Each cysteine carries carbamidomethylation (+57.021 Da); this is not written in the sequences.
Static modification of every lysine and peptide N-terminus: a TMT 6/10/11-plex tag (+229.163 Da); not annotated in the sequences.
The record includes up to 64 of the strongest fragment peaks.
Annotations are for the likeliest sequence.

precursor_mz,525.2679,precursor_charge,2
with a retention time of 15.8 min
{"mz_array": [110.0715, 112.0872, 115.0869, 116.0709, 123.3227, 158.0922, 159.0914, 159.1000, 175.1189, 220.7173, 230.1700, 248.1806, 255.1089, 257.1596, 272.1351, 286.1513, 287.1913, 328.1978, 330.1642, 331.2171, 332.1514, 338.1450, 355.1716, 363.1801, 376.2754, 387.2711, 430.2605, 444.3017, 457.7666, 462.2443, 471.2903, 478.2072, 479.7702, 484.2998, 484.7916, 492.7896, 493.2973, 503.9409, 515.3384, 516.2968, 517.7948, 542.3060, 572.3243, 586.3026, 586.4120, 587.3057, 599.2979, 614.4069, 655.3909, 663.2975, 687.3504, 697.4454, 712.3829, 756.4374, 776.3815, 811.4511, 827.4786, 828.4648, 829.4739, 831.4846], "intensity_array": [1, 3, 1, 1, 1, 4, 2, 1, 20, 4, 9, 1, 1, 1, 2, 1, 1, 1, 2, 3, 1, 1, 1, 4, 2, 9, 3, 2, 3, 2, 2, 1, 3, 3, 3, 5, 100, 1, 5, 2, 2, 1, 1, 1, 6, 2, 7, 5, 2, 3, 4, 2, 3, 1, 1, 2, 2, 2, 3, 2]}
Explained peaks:
  175.1189 y(1)+
  230.1700 tag ion
  158.0922 y(1)-NH3+
  687.3504 b(4)+
  363.1801 y(3)+
  112.0872 immonium R-NH3
  478.2072 y(4)+
  572.3243 b(3)+
What it could be:
1. INDDMGR (good)
Mods: only the fixed ones | Elemental formula: C39[13C]4H73N12[15N]O15S | Precursor mass error: +3.6 ppm | Intensity explained: 18% | Backbone bonds with an ion: 3 of 6 | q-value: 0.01 | From protein: Nucleotide sugar dehydrogenase (DQK91_13895, A0A6P1ZHS2) | Neutral mass: 1048.521 Da | Residues whose order the peaks leave open: I1-D3, M5-G6

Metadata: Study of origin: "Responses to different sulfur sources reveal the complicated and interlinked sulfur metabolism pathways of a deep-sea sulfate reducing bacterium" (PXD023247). organism=Oceanidesulfovibrio marinus. Recorded for this sample: run type: fraction series; strain: CS1; material: cells. Proteolysis was carried out with trypsin. Mass spectrometer Q Exactive Plus, fragmentation HCD.